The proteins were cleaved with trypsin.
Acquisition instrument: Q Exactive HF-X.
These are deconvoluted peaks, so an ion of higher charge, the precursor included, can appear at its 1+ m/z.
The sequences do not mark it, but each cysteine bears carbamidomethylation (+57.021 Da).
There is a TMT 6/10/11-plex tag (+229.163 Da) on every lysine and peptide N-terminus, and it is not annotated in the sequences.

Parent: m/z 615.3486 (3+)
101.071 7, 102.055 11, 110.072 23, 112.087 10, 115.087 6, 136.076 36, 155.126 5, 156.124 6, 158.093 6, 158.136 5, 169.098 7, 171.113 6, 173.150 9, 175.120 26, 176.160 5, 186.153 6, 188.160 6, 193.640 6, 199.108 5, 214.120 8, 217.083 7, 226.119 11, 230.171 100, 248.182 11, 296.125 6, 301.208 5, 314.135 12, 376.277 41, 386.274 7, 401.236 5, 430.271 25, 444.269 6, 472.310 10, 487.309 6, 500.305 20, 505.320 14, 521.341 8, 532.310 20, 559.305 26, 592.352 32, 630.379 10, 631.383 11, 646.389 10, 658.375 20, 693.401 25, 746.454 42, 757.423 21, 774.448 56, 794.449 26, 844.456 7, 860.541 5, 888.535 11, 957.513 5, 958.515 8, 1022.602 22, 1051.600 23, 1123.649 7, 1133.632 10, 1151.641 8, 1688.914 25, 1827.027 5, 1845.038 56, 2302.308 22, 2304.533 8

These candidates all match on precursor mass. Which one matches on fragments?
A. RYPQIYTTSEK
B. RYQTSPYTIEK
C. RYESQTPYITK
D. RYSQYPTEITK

Best fit: A

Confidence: 0.99
Peak annotations:
376.28 y1+
505.32 y2+
592.35 y3+
693.40 y4+
794.45 y5+
957.51 y6+
386.27 b1+
193.64 b1++
646.39 b3+
774.45 b4+
444.27 b5++
1151.64 b7+
487.31 y2-H2O+
532.31 b2-NH3+
757.42 b4-NH3+
1133.63 b7-H2O+
521.34 a2+
746.45 a4+
1123.65 a7+
101.07 immonium Q
102.06 immonium E
112.09 immonium R-NH3
136.08 immonium Y
230.17 tag ion